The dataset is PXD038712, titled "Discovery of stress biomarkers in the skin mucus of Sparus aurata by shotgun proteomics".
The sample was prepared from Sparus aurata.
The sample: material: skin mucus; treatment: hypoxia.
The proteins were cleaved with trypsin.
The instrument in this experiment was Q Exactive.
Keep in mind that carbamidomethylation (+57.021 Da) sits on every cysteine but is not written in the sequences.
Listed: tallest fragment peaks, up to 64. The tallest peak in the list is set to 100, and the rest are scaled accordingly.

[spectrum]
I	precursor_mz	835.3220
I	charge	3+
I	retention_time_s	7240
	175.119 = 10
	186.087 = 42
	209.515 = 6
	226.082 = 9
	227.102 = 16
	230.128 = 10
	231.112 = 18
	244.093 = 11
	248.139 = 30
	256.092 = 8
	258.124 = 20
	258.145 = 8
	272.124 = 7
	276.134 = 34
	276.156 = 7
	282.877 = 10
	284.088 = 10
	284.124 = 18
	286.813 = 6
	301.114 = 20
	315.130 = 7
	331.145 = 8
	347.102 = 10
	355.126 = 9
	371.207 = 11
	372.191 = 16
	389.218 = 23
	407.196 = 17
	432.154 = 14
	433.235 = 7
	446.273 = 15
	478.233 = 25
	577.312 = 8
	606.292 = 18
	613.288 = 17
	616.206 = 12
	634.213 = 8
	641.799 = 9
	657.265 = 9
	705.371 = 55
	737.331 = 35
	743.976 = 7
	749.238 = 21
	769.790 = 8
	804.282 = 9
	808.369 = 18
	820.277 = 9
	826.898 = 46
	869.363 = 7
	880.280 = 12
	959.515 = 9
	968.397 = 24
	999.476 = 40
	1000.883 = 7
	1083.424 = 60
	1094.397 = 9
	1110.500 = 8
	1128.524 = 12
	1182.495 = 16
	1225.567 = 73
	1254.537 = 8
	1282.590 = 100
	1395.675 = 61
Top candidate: NADMSDDMQQDAVDCAMQAMEK - 99%
Elemental formula: C95H154N28O41S5 | Monoisotopic mass: 2502.9430 Da | Explained intensity: 33% | Bonds covered: 15 of 21 | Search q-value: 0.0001 | Residues whose order the peaks leave open: N1-A2, S5-D6, Q9-A12, E21-K22
Peaks accounted for:
ion	m/z
y(9)	1083.42
b(2)	186.09
y(6)	737.33
y(4)	478.23
y(8)	968.40
b(7)	749.24
b(3)	301.11
y(7)	808.37
y(5)	606.29
y(3)	407.20
y(10)	1182.50
b(4)	432.15
b(6)-H2O	616.21
b(8)	880.28
b(3)-NH3	284.09
int. DCA	347.10
b(6)	634.21
int. AMQ	331.15
y(2)-H2O	258.15
y(2)	276.16
y(15)-H2O++	869.36
int. QDA	315.13
Probable second peptide in the scan: QFLGPEYMGAMASLR, charge 2, m/z 835.91; its peaks: y(1) 175.12, b(2) 276.13, b(3) 389.22, y(4) 446.27, y(5) 577.31, y(7) 705.37, y(9) 999.48, y(10) 1128.52, y(11) 1225.57, y(12) 1282.59, y(13) 1395.68